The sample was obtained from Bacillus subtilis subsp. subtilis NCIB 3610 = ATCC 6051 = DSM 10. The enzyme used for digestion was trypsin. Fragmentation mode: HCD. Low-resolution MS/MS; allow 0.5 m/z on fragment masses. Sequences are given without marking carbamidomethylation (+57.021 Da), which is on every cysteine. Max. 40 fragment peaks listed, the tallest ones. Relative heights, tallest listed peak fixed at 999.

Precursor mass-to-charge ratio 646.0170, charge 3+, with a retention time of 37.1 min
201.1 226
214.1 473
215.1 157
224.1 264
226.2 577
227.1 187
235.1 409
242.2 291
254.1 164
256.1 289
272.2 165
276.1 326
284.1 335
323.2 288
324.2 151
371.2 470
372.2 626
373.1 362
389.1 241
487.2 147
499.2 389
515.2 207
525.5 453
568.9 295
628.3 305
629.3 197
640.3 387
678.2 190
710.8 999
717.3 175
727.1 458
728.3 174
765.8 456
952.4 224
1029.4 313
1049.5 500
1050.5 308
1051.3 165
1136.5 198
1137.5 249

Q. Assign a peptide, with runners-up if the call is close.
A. QLFQPWSPPKPEEPKK (almost certain, 99%)

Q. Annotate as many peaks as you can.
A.
* 372.2 = y3
* 727.1 = y6
* 952.4 = y8
* 1049.5 = y9
* 525.5 = y9++
* 1136.5 = y10
* 568.9 = y10++
* 710.8 = y12++
* 242.2 = b2
* 389.1 = b3
* 224.1 = b2-H2O
* 371.2 = b3-H2O
* 499.2 = b4-H2O
* 214.1 = a2
* 640.3 = prec-H2O+++
* 728.3 = y6 isotope
* 1050.5 = y9 isotope

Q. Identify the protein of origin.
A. SpoIVD-associated factor A (safA, O32062), residues 124 to 139.